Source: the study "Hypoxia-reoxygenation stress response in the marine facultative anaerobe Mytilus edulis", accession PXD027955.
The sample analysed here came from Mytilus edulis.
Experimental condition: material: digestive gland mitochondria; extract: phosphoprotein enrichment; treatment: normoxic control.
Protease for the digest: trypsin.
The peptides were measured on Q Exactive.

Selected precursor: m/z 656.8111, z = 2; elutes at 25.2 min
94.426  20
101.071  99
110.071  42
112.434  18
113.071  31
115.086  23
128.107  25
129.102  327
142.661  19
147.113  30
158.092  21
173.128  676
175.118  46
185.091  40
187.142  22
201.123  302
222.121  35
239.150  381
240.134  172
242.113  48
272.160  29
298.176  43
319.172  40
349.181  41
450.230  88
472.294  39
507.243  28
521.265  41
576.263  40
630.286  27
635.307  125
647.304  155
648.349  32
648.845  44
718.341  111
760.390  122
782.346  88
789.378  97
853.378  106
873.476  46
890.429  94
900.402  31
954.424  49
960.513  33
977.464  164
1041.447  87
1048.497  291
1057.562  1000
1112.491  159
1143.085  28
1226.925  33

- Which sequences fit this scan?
  TVASTAM(ox)NATSSR
Match probability: 99%
Not ruled out: none close

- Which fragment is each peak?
  m/z 158.092: y1-NH3
m/z 173.128: a2
m/z 175.118: y1
m/z 201.123: b2
m/z 272.160: b3
m/z 349.181: y3
m/z 450.230: y4
m/z 521.265: y5
m/z 635.307: y6
m/z 718.341: y7-CH4SO
m/z 782.346: y7
m/z 789.378: y8-CH4SO
m/z 853.378: y8
m/z 890.429: y9-CH4SO
m/z 954.424: y9
m/z 977.464: y10-CH4SO
m/z 1041.447: y10
m/z 1048.497: y11-CH4SO
m/z 1112.491: y11

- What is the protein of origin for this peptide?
  Kinesin motor domain-containing protein (MEDL_16488, A0A8S3R416), residues 190 to 202.

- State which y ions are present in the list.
  y1, y3, y4, y5, y6, y7, y8, y9, y10 and y11.

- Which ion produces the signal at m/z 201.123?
  The ion at m/z 201.123 is b2, corresponding to the first 2 residues (TV), charge 1+.

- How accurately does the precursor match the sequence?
  Error -0.9 ppm vs. calculated m/z 656.8117.